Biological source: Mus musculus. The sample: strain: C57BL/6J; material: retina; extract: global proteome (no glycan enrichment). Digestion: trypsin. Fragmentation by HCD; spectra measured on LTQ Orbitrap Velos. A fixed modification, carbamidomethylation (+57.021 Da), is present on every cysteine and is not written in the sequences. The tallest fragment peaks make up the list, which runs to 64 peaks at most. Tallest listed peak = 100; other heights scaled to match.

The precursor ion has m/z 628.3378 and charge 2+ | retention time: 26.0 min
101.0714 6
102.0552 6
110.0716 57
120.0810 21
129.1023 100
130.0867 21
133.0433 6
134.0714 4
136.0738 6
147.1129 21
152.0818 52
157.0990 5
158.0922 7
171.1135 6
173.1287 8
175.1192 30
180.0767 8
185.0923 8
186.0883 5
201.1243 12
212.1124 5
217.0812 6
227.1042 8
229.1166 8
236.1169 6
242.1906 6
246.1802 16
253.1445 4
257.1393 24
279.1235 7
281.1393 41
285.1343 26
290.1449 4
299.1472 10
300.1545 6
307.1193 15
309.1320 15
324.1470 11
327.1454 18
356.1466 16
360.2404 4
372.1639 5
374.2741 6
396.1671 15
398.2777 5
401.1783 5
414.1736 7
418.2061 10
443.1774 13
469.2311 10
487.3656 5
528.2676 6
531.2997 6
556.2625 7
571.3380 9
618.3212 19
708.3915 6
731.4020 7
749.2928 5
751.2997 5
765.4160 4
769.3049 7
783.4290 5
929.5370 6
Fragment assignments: 102.0552: immonium E, 110.0716: immonium H, 120.0810: immonium F, 129.1023: y1-H2O, 130.0867: y1-NH3, 147.1129: y1, 152.0818: a1, 180.0767: b1, 246.1802: y2, 299.1472: a2, 309.1320: b2-H2O, 327.1454: b2, 356.1466: int. PEE, 374.2741: y3, 396.1671: b3-H2O, 414.1736: b3, 443.1774: int. SPEE, 469.2311: int. PEEL, 487.3656: y4, 751.2997: b6-H2O, 769.3049: b6, 929.5370: y8
Top hit: (+42.01)-HFSPEELKVK
Probability: 0.90
Modified residues: acetylation on the N-terminus | Formula: C58H90N14O17 | Calculated mass: 1254.6608 Da | Error: +0.2 ppm | Intensity explained: 53% | Cleavages seen: 7 of 9 | Protein: Alpha-crystallin B chain (Cryab, P23927) | Protein positions: 83-92 | Protein's organism: Mus musculus